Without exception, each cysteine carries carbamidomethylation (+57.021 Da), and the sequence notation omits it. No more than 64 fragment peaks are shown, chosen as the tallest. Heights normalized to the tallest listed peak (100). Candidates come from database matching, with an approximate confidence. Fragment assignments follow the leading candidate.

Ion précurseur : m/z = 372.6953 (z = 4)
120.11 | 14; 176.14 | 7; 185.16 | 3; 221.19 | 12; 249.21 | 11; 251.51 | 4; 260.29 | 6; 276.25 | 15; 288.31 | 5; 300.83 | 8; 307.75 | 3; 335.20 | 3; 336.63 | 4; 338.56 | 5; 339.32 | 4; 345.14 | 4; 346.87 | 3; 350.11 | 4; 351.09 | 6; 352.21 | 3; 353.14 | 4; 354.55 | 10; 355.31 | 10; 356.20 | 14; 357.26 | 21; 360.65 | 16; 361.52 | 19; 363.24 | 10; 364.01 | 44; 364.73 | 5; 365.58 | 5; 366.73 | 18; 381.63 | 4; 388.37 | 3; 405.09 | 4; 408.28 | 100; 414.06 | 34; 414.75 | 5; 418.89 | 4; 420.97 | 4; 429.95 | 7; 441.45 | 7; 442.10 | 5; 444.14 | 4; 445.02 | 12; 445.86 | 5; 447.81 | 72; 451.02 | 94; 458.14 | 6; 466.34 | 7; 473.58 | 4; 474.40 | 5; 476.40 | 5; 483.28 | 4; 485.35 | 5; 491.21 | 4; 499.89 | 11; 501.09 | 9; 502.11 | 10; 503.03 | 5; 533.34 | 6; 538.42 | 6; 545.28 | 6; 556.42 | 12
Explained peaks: 445.02 -> y(8)(2+), 502.11 -> y(9)(2+), 357.26 -> b(6)(2+), 447.81 -> b(9)-18(2+)
Best candidate: QLEDNIGAASKWR - 60% or TKDLSDEYYILK - 5%
The evidence is split between these peptides.
Precursor neutral mass: 1486.752 Da

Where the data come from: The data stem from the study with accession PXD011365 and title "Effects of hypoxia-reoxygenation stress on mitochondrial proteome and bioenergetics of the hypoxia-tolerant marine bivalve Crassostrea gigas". Sample: Magallana gigas. Experimental condition: material: gill mitochondria; extract: phosphoprotein-enriched mitochondrial proteins. enzyme=trypsin. The fragment scans are low resolution (about ±0.5 m/z).